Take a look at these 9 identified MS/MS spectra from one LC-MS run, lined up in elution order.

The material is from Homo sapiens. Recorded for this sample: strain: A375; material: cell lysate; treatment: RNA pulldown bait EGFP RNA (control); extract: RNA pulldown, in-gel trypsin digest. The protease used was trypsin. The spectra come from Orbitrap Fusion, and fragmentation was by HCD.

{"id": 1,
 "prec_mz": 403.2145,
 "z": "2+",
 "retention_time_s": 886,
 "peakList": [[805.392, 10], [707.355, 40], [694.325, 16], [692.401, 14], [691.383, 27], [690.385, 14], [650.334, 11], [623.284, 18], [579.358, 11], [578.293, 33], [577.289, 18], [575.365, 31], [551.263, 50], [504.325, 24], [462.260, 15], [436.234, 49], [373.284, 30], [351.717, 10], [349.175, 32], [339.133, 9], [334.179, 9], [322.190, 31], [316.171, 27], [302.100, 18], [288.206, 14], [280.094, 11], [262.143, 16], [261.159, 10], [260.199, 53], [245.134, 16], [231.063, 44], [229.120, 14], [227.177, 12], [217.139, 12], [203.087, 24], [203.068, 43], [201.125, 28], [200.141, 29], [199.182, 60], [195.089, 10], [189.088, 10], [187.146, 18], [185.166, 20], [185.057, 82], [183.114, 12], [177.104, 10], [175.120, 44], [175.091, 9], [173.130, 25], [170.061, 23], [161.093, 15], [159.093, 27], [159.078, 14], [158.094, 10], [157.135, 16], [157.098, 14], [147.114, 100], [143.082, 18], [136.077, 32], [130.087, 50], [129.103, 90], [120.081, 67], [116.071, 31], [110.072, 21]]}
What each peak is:
y1: 147.114
y1-H2O: 129.103
y2: 260.199
y1-NH3: 130.087
b2: 231.063
a2: 203.068
y5: 575.365
y3: 373.284
AML internal: 316.171
y4: 504.325
b3: 302.100
y6: 690.385
Top candidate: DDAMLLK (confident)
Calculated monoisotopic mass: 804.4051 Da
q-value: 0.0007
Protein: 60 kDa heat shock protein, mitochondrial (HSPD1, P10809)

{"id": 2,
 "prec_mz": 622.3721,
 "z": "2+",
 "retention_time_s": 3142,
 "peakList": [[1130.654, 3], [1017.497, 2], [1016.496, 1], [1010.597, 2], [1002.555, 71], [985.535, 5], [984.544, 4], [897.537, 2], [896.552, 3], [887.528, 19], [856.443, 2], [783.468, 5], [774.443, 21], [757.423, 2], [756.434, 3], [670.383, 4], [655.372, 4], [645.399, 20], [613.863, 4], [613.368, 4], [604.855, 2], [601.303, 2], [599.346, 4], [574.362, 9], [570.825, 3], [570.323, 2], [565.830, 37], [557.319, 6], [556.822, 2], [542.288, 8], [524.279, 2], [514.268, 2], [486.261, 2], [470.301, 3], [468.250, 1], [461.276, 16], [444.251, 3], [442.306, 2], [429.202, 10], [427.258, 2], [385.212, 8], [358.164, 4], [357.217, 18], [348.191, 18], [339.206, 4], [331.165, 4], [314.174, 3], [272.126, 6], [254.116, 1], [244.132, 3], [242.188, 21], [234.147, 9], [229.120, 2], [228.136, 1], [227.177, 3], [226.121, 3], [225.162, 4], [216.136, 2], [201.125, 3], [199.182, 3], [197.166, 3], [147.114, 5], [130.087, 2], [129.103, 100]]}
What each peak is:
y1-H2O: 129.103
y9: 1002.555
y10++: 565.830
y7: 774.443
b2: 242.188
y6: 645.399
y8: 887.528
y3: 348.191
b3: 357.217
y4: 461.276
DLEA internal: 429.202
y5: 574.362
y2: 234.147
y10-NH3++: 557.319
b7: 783.468
y9-NH3: 985.535
y1: 147.114
y3-NH3: 331.165
b2-NH3: 225.162
DLE internal: 358.164
precursor-NH3++: 613.863
b6: 670.383
b5: 599.346
b3-H2O: 339.206
y9-H2O: 984.544
precursor-H2O++: 613.368
LL-CO internal: 199.182
b4: 470.301
LEA internal: 314.174
b8: 896.552
DL-CO internal: 201.125
KD internal: 244.132
y4-NH3: 444.251
y10: 1130.654
y7-H2O: 756.434
LL internal: 227.177
DL internal: 229.120
y10-H2O++: 556.822
y1-NH3: 130.087
y2-H2O: 216.136
LEAL internal: 427.258
a4: 442.306
y7-NH3: 757.423
b9: 1010.597
KDLE internal: 486.261
LN internal: 228.136
Top candidate: LKDLEALLNSK (confident)
Calculated monoisotopic mass: 1242.7184 Da
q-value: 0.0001
Protein: Prelamin-A/C (LMNA, P02545)

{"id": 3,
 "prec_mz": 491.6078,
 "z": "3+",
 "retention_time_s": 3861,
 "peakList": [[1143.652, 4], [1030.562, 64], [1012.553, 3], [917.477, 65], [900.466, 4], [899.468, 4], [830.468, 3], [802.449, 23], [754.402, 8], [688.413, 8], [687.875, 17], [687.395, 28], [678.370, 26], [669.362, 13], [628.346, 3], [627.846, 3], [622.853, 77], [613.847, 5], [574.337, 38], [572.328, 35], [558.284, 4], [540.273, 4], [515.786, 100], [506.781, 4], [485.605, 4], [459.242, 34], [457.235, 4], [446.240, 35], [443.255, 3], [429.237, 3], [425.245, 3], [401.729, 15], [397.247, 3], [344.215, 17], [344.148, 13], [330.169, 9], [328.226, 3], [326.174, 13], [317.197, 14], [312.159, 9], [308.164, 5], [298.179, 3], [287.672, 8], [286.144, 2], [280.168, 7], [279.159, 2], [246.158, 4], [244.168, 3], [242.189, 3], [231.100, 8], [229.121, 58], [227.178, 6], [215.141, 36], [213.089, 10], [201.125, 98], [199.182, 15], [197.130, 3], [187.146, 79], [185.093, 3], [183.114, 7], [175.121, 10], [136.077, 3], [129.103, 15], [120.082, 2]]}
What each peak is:
y9++: 515.786
b2: 201.125
y8: 917.477
y9: 1030.562
y10++: 572.328
y8++: 459.242
LI-CO internal: 199.182
y1-H2O: 129.103
b3: 330.169
b3-H2O: 312.159
b2-H2O: 183.114
LI internal: 227.178
precursor-H2O+++: 485.605
y10: 1143.652
y8-H2O isotope: 900.466
y9-H2O++: 506.781
y8-H2O: 899.468
b4: 443.255
y9-H2O: 1012.553
b4-H2O: 425.245
PS internal: 185.093
y11-H2O++ isotope: 628.346
y11-H2O++: 627.846
Top candidate: SLELIQNKEPSSK (probable)
Calculated monoisotopic mass: 1471.7882 Da
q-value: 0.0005
Protein: Ubiquitin carboxyl-terminal hydrolase 49 (USP49, Q70CQ1)

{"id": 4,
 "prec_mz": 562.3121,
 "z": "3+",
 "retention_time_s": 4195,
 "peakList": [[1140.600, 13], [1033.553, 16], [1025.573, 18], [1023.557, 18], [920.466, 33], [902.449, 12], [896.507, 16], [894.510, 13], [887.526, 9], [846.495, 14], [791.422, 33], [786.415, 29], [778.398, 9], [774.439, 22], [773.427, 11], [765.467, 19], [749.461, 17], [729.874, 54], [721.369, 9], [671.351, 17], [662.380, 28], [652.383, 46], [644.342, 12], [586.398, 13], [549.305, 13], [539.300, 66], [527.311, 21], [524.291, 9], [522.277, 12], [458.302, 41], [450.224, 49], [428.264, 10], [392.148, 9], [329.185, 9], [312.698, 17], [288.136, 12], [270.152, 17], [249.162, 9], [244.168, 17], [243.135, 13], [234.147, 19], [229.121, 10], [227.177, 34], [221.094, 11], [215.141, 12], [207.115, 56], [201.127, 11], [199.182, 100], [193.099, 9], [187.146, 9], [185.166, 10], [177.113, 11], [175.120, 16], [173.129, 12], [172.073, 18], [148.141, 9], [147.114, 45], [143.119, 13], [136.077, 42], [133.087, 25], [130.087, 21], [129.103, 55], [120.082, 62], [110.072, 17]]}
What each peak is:
a2: 199.182
y1-H2O: 129.103
y13++: 729.874
y1: 147.114
b2: 227.177
y14++: 786.415
y1-NH3: 130.087
y2: 244.168
b6: 671.351
b13++: 721.369
Top candidate: LLEDSLTELRAAEPK (probable)
Calculated monoisotopic mass: 1683.9043 Da
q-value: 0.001
Protein: Cation channel sperm-associated protein 1 (CATSPER1, Q8NEC5)

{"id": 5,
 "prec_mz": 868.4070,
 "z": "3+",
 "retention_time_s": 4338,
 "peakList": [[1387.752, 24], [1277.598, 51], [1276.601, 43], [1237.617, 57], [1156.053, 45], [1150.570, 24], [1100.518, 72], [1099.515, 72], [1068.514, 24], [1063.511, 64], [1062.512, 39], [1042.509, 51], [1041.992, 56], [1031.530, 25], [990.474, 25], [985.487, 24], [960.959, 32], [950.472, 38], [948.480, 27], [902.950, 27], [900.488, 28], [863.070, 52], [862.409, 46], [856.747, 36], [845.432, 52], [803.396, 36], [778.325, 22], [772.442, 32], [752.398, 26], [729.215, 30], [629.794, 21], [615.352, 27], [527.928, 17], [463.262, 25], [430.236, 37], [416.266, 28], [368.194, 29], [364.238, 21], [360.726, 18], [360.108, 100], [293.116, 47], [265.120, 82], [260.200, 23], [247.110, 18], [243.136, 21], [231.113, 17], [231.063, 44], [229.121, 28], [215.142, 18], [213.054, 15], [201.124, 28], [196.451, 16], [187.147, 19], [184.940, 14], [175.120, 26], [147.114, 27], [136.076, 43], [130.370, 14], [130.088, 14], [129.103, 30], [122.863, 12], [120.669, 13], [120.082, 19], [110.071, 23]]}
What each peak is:
a2: 265.120
y19++: 1099.515
y18++: 1041.992
y15++: 845.432
b2: 293.116
precursor-H2O+++: 862.409
y20++: 1156.053
Imm-Y: 136.076
y8: 772.442
y9: 900.488
y4: 416.266
y16++: 902.950
y1: 175.120
y10: 1031.530
Imm-H: 110.071
b12-NH3++: 778.325
Top candidate: EYLDYDDTRYHTMQAAVDAVAR (probable)
Calculated monoisotopic mass: 2602.1758 Da
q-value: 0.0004
Protein: Nucleolar complex protein 4 homolog (NOC4L, Q9BVI4)
Probably co-isolated: LGNTISSLFGGGTTPDAK, 2+, precursor 868.46. Ions: y1 147.114, y4 430.236, y9 803.396, y10 950.472, y13 1237.617

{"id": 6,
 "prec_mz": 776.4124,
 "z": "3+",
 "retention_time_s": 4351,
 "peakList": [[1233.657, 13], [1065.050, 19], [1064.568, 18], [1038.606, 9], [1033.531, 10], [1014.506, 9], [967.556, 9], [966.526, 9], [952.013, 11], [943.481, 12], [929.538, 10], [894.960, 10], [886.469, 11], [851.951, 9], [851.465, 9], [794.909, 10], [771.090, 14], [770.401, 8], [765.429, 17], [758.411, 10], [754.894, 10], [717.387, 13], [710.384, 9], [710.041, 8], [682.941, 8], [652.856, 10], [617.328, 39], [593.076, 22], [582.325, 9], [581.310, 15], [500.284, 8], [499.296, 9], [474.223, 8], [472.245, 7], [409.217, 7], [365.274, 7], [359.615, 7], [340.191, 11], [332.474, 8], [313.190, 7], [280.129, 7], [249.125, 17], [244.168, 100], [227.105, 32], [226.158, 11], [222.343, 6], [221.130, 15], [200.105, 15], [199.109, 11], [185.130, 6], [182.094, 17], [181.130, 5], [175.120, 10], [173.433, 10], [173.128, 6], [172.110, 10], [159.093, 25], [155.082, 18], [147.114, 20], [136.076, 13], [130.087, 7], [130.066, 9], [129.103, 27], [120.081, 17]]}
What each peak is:
y2: 244.168
y1-H2O: 129.103
y1: 147.114
y19++: 1064.568
b2-H2O: 182.094
b2: 200.105
y6: 717.387
y16-NH3++: 886.469
y2-H2O: 226.158
PEL internal: 340.191
a2: 172.110
y16++: 894.960
y8: 929.538
y14++: 794.909
b19-H2O++: 1033.531
y15++: 851.465
precursor-H2O+++: 770.401
y19+++: 710.041
TKED internal: 474.223
y1-NH3: 130.087
b3-NH3: 280.129
Top candidate: QAPELSLSSQDLELVTKEDPK (probable)
Calculated monoisotopic mass: 2326.1904 Da
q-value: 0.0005
Protein: DNA fragmentation factor subunit alpha (DFFA, O00273)

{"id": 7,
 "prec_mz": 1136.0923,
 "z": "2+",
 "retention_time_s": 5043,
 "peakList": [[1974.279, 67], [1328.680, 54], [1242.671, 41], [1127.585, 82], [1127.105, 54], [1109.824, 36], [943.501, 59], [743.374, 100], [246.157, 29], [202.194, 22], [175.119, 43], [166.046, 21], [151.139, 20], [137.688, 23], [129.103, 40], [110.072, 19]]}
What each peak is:
y7: 743.374
precursor-NH3++: 1127.585
y9: 943.501
b11: 1328.680
y1: 175.119
y11: 1242.671
y2: 246.157
Top candidate: KLAEVTEEEWLSIPEVGDAR (probable)
Calculated monoisotopic mass: 2270.1430 Da
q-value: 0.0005
Protein: Pre-mRNA-processing factor 6 (PRPF6, O94906)

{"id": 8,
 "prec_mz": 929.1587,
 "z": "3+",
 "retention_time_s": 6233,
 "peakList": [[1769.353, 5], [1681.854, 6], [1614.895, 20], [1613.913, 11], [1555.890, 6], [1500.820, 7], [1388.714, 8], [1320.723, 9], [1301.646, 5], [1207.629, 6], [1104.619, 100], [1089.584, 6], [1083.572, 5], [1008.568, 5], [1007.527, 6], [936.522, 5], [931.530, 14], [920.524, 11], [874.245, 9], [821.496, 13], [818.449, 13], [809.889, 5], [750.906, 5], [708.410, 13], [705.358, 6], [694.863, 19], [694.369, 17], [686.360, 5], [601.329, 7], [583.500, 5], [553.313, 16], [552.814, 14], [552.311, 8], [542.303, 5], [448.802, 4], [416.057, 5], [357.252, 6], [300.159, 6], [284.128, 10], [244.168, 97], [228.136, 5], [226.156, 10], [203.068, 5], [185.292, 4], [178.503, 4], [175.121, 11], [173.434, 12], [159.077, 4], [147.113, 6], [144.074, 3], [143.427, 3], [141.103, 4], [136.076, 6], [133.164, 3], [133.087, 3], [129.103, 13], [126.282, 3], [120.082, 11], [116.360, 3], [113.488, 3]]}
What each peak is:
y10: 1104.619
y10++ isotope: 553.313
b9: 931.530
y10++: 552.814
y6: 708.410
y7: 821.496
b8: 818.449
Imm-F: 120.082
y1: 175.121
PAD internal: 284.128
y4: 552.311
b13-H2O++: 601.329
Imm-Y: 136.076
b7: 705.358
b17: 1681.854
ADL internal: 300.159
y8: 936.522
b6: 542.303
Top candidate: AADKGVYIIGSSGFDSIPADLGVIYTR (probable)
Calculated monoisotopic mass: 2784.4334 Da
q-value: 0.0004
Protein: Saccharopine dehydrogenase-like oxidoreductase (SCCPDH, Q8NBX0)

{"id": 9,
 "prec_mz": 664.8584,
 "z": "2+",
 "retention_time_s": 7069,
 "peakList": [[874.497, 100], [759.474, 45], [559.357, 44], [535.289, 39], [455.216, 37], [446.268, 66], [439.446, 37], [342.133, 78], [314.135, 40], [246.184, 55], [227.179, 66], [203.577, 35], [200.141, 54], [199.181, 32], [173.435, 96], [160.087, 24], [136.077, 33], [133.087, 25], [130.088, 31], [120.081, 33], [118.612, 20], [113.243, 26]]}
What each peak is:
b3: 342.133
y7: 759.474
y5: 559.357
a3: 314.135
b8-NH3++: 455.216
Top candidate: EDPPMSLRTVAL (probable)
Calculated monoisotopic mass: 1327.6806 Da
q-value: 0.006
Protein: Phospholipase B1, membrane-associated (PLB1, Q6P1J6)